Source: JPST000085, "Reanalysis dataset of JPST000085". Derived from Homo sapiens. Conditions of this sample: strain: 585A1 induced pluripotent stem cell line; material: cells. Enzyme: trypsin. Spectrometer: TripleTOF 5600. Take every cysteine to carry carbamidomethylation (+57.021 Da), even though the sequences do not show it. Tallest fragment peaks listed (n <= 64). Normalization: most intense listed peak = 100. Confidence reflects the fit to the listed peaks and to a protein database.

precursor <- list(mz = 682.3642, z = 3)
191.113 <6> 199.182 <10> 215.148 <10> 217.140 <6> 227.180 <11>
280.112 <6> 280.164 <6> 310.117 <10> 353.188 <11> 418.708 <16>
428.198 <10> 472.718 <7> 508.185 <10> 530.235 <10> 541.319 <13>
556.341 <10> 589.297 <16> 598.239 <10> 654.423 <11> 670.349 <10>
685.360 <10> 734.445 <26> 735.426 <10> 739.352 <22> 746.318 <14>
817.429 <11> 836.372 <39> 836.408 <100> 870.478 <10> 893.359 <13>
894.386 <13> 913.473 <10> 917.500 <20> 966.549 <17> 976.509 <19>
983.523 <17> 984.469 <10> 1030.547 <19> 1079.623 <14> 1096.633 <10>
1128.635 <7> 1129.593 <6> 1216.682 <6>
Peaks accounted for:
191.11  y3(2+) +FSK
739.35  y6 +DGW
836.41  y7 +P
418.71  y7(2+)
227.18  b2 +II
541.32  b4 +QW
983.52  b8
1096.63  b9 +I
199.18  a2
First choice: IIQWLEAEIIPDGWFSK
Match probability: 0.90
Competing matches: none
Modified residues: none; Formula: C99H145N21O26; Monoisotopic mass: 2044.0670 Da; Matched intensity: 33%; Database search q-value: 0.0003; Observed mass: 2044.071 Da; Residues the ladder does not order: Q3-W4, L5-E8, D12-W14, F15-K17